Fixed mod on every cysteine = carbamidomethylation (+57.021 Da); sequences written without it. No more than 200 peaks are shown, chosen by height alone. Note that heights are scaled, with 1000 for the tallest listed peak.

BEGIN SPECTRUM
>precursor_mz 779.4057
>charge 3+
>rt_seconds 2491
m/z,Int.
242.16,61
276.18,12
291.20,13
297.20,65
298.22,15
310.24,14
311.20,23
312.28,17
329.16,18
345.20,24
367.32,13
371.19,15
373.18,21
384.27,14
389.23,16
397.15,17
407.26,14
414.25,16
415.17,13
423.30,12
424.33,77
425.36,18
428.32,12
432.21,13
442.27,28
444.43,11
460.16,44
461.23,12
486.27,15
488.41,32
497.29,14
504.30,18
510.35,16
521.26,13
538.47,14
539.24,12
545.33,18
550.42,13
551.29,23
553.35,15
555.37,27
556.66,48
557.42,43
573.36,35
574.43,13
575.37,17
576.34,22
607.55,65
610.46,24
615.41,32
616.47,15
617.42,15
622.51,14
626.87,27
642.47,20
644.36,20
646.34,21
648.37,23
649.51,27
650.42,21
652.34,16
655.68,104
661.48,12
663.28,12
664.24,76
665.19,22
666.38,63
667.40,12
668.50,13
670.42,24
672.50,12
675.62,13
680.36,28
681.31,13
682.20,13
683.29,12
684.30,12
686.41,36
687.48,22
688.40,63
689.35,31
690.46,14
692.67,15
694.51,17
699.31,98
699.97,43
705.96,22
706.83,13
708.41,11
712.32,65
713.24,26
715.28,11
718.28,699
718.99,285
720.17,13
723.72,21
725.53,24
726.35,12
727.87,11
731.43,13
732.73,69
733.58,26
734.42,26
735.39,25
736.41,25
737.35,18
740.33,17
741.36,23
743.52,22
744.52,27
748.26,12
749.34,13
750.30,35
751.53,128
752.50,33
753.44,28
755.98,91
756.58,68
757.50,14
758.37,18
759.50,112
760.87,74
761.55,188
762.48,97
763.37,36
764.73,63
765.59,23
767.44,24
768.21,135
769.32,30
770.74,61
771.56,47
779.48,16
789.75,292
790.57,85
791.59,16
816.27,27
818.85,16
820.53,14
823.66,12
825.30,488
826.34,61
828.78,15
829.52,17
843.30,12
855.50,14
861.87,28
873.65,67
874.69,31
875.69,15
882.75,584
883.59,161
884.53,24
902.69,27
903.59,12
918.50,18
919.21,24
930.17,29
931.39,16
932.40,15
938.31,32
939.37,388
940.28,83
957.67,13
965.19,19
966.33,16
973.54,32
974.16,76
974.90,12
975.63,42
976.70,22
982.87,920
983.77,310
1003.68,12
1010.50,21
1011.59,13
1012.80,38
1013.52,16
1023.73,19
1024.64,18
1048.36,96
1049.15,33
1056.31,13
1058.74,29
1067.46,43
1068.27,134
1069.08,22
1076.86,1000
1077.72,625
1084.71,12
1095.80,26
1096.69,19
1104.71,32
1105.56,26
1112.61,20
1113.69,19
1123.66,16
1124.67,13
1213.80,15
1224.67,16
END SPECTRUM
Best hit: AIGMSLDAGGHLTHGFRPNISGK
Reliability: secure
PTMs: none; Molecular formula: C101H162N32O30S; Mass error: +4.2 ppm; Bonds covered: 12 of 22; Order not shown by the fragments: G9-H11, L12-T13, G15-R17, P18-K23
Fragment ions: b3 (242.16) | b4 (373.18) | b5 (460.16) | b5 13C (461.23) | b6 (573.36) | b6 13C (574.43) | y6 (615.41) | y6 13C (616.47) | y19^3 or y12-NH3^2 (655.68) | b7 (688.40) | b7 13C (689.35) | y20^3 (699.31) | y21^3 (718.28) | y22^3 (755.98) | b8 (759.50) | y15^2 (789.75) | y16^2 (825.30) | y17^2 (882.75) | y18^2 (939.37) | y9 (975.63) | y9 13C (976.70) | y19^2 (982.87) | b11 (1010.50) | b11 13C (1011.59) | y20^2 (1048.36) | y21^2 (1076.86) | y10 (1112.61)

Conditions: Species: Cutibacterium granulosum DSM 20700. For digestion, trypsin was used. Measured on Orbitrap Fusion Lumos (CID). Expect fragment mass errors of up to 0.5 m/z.